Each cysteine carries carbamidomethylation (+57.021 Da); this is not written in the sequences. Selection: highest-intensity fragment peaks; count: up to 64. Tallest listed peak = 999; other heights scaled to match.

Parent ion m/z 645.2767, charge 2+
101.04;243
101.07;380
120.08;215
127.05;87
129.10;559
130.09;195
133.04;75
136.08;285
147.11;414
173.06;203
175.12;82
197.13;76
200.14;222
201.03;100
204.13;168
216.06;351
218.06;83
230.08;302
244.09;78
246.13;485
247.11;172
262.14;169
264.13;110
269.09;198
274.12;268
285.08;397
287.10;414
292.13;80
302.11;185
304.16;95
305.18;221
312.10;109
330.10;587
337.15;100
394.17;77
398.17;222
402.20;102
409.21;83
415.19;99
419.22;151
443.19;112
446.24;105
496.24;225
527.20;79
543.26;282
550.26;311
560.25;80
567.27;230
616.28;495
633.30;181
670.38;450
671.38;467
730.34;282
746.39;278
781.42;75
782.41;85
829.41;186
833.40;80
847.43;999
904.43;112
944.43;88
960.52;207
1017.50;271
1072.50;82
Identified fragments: {"147.11": "y(1) +K", "262.14": "y(2) +D", "409.21": "y(3) +F", "496.24": "y(4) +S", "567.27": "y(5) +A", "730.34": "y(6) +Y", "829.41": "y(7) +V", "944.43": "y(8) +D", "1072.50": "y(9) +Q", "218.06": "b(2) +GC", "129.10": "y(1)-H2O", "130.09": "y(1)-NH3", "101.07": "Q immonium", "120.08": "F immonium", "133.04": "C(cam) immonium", "136.08": "Y immonium"}
Possible identities:
- GCQDVYASFDK [confident]
Mods: only the fixed ones
Theoretical neutral mass: 1288.5394 Da
Share of listed intensity explained: 25%
Backbone bonds with an ion: 9 of 10

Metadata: The proteins were cleaved with trypsin. Acquisition instrument: Q Exactive.